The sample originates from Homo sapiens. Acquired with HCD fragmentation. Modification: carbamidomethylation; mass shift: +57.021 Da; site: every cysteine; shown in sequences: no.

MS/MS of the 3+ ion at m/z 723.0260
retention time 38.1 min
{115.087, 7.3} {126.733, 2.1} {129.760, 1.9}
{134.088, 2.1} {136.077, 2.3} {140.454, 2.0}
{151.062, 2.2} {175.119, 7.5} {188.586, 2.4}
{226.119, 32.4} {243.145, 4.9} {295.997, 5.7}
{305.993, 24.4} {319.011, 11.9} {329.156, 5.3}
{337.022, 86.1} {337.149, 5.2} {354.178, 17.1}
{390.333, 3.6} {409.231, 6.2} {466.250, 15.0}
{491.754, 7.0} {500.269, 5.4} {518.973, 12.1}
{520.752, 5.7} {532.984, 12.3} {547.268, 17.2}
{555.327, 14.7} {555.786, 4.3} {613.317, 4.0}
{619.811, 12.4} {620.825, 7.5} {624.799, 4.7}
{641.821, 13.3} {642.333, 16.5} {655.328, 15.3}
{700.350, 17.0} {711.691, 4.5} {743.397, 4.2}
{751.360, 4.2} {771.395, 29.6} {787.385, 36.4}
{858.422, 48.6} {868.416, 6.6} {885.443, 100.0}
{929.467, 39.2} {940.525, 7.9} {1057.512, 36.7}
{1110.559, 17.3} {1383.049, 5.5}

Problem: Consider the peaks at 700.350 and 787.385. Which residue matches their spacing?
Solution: The two peaks differ by 87.035; this matches serine (S), residue mass 87.032.

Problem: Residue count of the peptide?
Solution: Number of residues: 20.

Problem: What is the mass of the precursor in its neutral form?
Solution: M = (m/z − 1.00728) × 3 = 2166.056 Da.

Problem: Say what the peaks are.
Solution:
  175.119 y1+ +R
  409.231 y3+ +PH
  466.250 y4+ +G
  613.317 y5+ +F
  700.350 y6+ +S
  787.385 y7+ +S
  858.422 y8+ +A
  929.467 y9+ +A
  1057.512 y10+ +Q
  641.821 y12++ +PQ
  329.156 b3+ +RGD
  555.327 b5+ +LL
  771.395 b7+ +SE
  885.443 b8+ +N
  491.754 b9++ +P
  1110.559 b10+ +Q
  555.786 b10++
  619.811 b11++ +Q
  655.328 b12++ +A
  520.752 y10-NH3++
  868.416 b8-NH3+
  547.268 b10-NH3++
  226.119 int(PQ)
  354.178 int(PQQ)

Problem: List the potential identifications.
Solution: RGDLLSENPQQAASSFGPHR (confidence 0.99)

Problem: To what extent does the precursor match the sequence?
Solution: The calculated value is m/z 723.0262, and the resulting error is -0.2 ppm.

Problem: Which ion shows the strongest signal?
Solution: You are looking at b8+ at m/z 885.443, which corresponds to the first 8 residues (RGDLLSEN), charge 1+.